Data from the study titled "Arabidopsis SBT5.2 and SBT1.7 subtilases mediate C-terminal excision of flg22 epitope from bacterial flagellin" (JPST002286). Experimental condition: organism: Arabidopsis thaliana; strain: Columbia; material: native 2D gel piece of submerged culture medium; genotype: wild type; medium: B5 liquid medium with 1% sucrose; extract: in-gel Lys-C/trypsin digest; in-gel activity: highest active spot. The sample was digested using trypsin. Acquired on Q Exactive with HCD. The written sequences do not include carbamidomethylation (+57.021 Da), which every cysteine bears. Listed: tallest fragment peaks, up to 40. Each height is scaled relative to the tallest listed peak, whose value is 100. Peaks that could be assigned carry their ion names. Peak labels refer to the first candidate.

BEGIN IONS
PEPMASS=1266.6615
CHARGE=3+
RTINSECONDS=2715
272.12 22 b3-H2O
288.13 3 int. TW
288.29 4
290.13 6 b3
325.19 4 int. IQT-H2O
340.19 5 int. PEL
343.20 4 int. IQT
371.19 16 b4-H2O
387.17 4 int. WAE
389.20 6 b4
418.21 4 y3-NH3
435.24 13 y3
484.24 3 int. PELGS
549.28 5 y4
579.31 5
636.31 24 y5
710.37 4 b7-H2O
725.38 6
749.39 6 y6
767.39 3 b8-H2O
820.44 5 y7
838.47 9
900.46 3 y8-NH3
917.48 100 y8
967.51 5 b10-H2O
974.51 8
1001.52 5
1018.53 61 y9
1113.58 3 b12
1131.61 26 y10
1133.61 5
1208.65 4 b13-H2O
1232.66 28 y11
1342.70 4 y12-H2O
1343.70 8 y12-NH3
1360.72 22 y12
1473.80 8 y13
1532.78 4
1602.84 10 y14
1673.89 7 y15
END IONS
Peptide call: STTVPELGSLGAIYTFSLTWAEIQTLTPAISNPYR
Match confidence: 0.90
Elemental formula: C174H269N41O54
Theoretical neutral mass: 3796.9564 Da
Matched intensity: 90%
Cleavages seen: 16 of 34
Observed mass: 3796.963 Da